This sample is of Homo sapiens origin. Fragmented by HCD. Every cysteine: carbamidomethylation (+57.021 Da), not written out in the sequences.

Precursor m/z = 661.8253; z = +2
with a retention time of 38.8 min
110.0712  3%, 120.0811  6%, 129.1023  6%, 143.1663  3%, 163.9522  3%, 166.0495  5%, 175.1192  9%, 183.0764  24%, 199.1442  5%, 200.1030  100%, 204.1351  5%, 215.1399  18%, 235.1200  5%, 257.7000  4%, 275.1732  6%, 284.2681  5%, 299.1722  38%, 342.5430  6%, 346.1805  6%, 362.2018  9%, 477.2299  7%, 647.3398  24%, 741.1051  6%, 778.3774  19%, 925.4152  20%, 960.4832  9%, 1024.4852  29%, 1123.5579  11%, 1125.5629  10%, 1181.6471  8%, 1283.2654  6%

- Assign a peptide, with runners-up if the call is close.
  AQVVM[+15.9949]MGLDSAGK (confidence 0.95)

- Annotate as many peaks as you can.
  204.1351 [y2], 275.1732 [y3], 362.2018 [y4], 477.2299 [y5], 647.3398 [y7], 778.3774 [y8], 925.4152 [y9], 1024.4852 [y10], 1123.5579 [y11], 200.1030 [b2], 299.1722 [b3], 129.1023 [y1-18], 960.4832 [y10-64], 183.0764 [b2-17], 199.1442 [internal VV], 346.1805 [internal VVM[+15.9949]]

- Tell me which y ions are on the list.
  y2, y3, y4, y5, y7, y8, y9, y10 and y11.

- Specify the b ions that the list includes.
  b2 and b3.

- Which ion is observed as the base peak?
  That's b2 at m/z 200.1030, in other words the first 2 residues (AQ), charge 1+.